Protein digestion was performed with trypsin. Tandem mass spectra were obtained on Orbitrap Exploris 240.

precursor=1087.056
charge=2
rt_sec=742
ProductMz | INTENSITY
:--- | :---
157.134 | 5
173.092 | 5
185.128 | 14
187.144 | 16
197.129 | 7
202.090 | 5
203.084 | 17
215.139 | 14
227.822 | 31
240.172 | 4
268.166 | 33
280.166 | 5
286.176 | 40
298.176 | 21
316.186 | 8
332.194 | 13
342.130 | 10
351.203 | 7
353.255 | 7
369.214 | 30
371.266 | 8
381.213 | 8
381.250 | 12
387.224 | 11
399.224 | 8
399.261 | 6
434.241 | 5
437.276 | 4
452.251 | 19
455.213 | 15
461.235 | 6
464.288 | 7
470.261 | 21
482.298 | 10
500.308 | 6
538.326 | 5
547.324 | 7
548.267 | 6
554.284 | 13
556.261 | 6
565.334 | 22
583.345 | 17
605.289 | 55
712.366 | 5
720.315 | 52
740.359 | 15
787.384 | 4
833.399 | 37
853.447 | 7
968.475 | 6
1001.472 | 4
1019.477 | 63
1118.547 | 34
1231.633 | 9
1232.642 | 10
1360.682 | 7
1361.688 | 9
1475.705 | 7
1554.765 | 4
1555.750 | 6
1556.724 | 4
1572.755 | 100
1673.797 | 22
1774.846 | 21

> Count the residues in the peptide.
The peptide has 20 residues.

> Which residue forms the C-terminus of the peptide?
Lysine, i.e. K.

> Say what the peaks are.
  157.134 a2+
  173.092 internal-AT
  185.128 b2+
  187.144 internal-TL-CO
  197.129 internal-TL-H2O
  215.139 internal-TL
  268.166 b3-H2O+
  286.176 b3+
  298.176 internal-TLT-H2O
  316.186 internal-TLT
  332.194 y3+
  342.130 internal-PDE
  371.266 a4+
  381.250 b4-H2O+
  387.224 internal-ATLT
  399.261 b4+
  455.213 internal-PDEI
  461.235 y4+
  482.298 b5-H2O+
  500.308 b5+
  548.267 y5+
  554.284 internal-PDEIV
  583.345 b6-H2O+
  605.289 y6+
  720.315 y7+
  740.359 internal-PDEIVW
  833.399 y8+
  1001.472 y9-H2O+
  1019.477 y9+
  1118.547 y10+
  1231.633 y11+
  1232.642 y11+ isotope
  1360.682 y12+
  1361.688 y12+ isotope
  1475.705 y13+
  1572.755 y14+
  1673.797 y15+
  1774.846 y16+

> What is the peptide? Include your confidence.
IATLTTPDEIVWIDGSEGQK
P(correct): 99%

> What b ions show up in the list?
b2, b3, b4 and b5.